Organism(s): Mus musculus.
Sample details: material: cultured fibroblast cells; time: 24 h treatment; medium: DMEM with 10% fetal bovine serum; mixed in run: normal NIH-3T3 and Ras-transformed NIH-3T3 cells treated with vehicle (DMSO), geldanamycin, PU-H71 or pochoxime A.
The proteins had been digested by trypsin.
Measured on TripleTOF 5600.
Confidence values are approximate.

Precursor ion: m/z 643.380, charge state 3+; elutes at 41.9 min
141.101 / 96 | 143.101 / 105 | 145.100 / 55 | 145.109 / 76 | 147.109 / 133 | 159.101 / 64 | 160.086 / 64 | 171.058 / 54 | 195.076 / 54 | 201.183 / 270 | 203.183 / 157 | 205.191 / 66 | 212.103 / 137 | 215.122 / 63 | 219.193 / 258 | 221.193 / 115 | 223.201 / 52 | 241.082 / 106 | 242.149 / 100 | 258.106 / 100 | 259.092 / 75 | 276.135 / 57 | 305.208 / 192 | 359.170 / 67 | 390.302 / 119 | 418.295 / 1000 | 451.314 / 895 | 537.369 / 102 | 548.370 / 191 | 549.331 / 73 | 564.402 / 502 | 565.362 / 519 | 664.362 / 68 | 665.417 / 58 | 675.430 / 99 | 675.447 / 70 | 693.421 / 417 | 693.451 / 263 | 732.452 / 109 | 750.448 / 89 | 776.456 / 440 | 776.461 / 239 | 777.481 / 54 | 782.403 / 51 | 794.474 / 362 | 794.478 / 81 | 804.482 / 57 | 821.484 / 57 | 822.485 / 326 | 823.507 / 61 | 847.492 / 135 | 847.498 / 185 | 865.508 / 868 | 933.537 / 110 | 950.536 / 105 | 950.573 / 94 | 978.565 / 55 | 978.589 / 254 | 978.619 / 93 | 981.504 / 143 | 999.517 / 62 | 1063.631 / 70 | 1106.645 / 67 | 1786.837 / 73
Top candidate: [+304.2054]-LFQTALQEEIK[+304.2054] 99%
PTMs: an iTRAQ 8-plex tag on the N-terminus and an iTRAQ 8-plex tag on K11; Matched intensity: 62%; Bond coverage: 10 of 10; Precursor neutral mass: 1927.118 Da; Order not fixed by the main ion series: none
Assignments:
141.101 / 96 = none | 143.101 / 105 = none | 145.100 / 55 = none | 145.109 / 76 = none | 147.109 / 133 = none | 159.101 / 64 = none | 160.086 / 64 = none | 171.058 / 54 = none | 195.076 / 54 = none | 201.183 / 270 = none | 203.183 / 157 = none | 205.191 / 66 = none | 212.103 / 137 = none | 215.122 / 63 = none | 219.193 / 258 = none | 221.193 / 115 = none | 223.201 / 52 = none | 241.082 / 106 = internal EE-H2O | 242.149 / 100 = internal LQ | 258.106 / 100 = internal QE | 259.092 / 75 = internal EE | 276.135 / 57 = internal FQ | 305.208 / 192 = none | 359.170 / 67 = none | 390.302 / 119 = a1 | 418.295 / 1000 = b1 | 451.314 / 895 = y1 | 537.369 / 102 = a2 | 548.370 / 191 = none | 549.331 / 73 = none | 564.402 / 502 = y2 | 565.362 / 519 = b2 | 664.362 / 68 = none | 665.417 / 58 = a3 | 675.430 / 99 = y3-H2O | 675.447 / 70 = none | 693.421 / 417 = b3 | 693.451 / 263 = y3 | 732.452 / 109 = none | 750.448 / 89 = none | 776.456 / 440 = none | 776.461 / 239 = b4-H2O | 777.481 / 54 = none | 782.403 / 51 = none | 794.474 / 362 = b4 | 794.478 / 81 = none | 804.482 / 57 = y4-H2O | 821.484 / 57 = none | 822.485 / 326 = y4 | 823.507 / 61 = none | 847.492 / 135 = none | 847.498 / 185 = b5-H2O | 865.508 / 868 = b5 | 933.537 / 110 = none | 950.536 / 105 = y5 | 950.573 / 94 = none | 978.565 / 55 = none | 978.589 / 254 = b6 | 978.619 / 93 = none | 981.504 / 143 = none | 999.517 / 62 = none | 1063.631 / 70 = y6 | 1106.645 / 67 = b7 | 1786.837 / 73 = none